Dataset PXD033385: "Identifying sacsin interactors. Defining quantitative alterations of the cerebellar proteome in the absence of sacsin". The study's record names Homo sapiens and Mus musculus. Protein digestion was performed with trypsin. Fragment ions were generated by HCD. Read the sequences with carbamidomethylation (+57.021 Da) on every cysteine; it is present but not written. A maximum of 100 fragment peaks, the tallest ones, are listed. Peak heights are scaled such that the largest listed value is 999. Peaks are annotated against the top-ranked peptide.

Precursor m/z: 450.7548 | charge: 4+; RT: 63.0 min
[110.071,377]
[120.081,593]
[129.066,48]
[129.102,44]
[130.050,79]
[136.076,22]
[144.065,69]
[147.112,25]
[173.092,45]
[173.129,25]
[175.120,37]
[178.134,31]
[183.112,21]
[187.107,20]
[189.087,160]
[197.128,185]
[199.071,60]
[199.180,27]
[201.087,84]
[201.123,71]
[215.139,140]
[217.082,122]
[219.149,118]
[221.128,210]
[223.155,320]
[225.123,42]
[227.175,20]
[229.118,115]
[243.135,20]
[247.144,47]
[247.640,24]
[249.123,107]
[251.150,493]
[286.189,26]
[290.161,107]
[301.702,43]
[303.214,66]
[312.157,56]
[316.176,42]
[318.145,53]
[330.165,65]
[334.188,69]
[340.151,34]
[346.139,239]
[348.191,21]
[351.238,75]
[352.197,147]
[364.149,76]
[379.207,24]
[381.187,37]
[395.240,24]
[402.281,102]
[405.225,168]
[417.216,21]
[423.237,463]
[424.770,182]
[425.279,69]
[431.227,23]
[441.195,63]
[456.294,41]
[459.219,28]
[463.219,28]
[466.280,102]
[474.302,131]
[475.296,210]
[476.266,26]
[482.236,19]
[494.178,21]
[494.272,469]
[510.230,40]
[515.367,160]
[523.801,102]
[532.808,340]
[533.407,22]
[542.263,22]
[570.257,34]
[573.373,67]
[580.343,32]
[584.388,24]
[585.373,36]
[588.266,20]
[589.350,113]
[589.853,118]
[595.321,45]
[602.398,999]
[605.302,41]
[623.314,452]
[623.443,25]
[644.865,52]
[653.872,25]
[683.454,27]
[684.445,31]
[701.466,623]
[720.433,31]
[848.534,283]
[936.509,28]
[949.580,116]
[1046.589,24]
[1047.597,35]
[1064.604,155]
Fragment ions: {"110.07": "H immonium", "120.08": "F immonium", "129.10": "y_1-18", "147.11": "y_1", "173.09": "internal TA", "173.13": "internal SL-28", "183.11": "internal SL-18", "187.11": "internal VS", "189.09": "internal DT-28", "197.13": "internal IT-18", "199.07": "internal DT-18", "201.09": "internal AE", "201.12": "internal SL", "215.14": "internal IT", "217.08": "internal DT", "219.15": "internal FV-28", "221.13": "internal TF-28", "223.16": "a_2", "225.12": "internal EI-18", "229.12": "internal ID", "243.14": "internal EI", "247.14": "internal FV", "247.64": "b_5^2+", "249.12": "internal TF", "251.15": "b_2", "286.19": "y_2-17", "301.70": "y_5^2+", "303.21": "y_2", "312.16": "b_6^2+", "330.17": "internal IDT", "334.19": "b_3-18", "346.14": "internal DTF-18", "348.19": "internal TFV", "351.24": "y_6^2+", "352.20": "b_3", "364.15": "internal DTF", "395.24": "a_4", "402.28": "y_3", "405.23": "b_4-18", "423.24": "b_4", "424.77": "y_7^2+", "456.29": "internal SLVR", "463.22": "internal DTFV", "466.28": "a_5", "475.30": "y_8^2+", "476.27": "b_5-18", "494.27": "b_5", "515.37": "y_4", "523.80": "y_9-18^2+", "532.81": "y_9^2+", "580.34": "y_10-18^2+", "584.39": "y_5-18", "585.37": "y_5-17", "589.35": "y_10^2+", "589.85": "y_10^2+ 13C", "595.32": "a_6", "602.40": "y_5", "605.30": "b_6-18", "623.31": "b_6", "644.87": "y_11-18^2+", "653.87": "y_11^2+", "683.45": "y_6-18", "684.45": "y_6-17", "701.47": "y_6", "848.53": "y_7", "949.58": "y_8", "1046.59": "y_9-18", "1064.60": "y_9"}
Peptide matches:
  HITAAEIDTFVSLVRK (0.99)
Modified residues: none
Calculated monoisotopic mass: 1798.9941 Da
Error: -2.2 ppm
Intensity explained: 88%
Bonds covered: 14 of 15
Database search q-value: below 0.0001
Observed mass: 1798.990 Da
Order not shown by the fragments: H1-I2